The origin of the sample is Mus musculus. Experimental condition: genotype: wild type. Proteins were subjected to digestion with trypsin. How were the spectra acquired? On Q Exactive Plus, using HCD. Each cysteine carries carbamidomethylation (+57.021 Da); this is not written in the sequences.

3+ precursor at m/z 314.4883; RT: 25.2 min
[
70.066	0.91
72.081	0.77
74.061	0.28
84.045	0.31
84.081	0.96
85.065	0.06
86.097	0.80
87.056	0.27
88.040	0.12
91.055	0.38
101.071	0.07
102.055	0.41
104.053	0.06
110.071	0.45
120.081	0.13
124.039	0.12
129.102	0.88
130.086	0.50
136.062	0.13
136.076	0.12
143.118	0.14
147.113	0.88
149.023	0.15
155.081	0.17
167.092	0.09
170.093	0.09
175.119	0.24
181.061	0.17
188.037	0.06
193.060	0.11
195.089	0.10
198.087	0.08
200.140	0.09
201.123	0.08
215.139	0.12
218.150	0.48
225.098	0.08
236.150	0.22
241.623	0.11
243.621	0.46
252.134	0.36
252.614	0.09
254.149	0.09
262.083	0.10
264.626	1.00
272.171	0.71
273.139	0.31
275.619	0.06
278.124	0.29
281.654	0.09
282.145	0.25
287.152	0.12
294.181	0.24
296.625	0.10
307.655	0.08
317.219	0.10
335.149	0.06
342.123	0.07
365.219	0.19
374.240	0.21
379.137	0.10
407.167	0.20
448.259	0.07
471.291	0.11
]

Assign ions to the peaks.
immonium K-NH3 (84.08), immonium P (70.07), y1 (147.11), y1-H2O (129.10), immonium V (72.08), y1-NH3 (130.09), y2 (218.15), immonium H (110.07), immonium E (102.06), immonium E-H2O (84.05), b3-CH4SO (278.12), y1++ (74.06), y5++ (236.15), y4 (374.24), b4-CH4SO (407.17), y5 (471.29), y3 (317.22), y2-H2O (200.14), int PGV (254.15), y2-NH3 (201.12), b3 (342.12), immonium M (104.05)

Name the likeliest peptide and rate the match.
M[Oxidation]GHEPGVAK
Assignment confidence: firm, 98%

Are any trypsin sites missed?
The peptide contains none.

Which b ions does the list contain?
b3.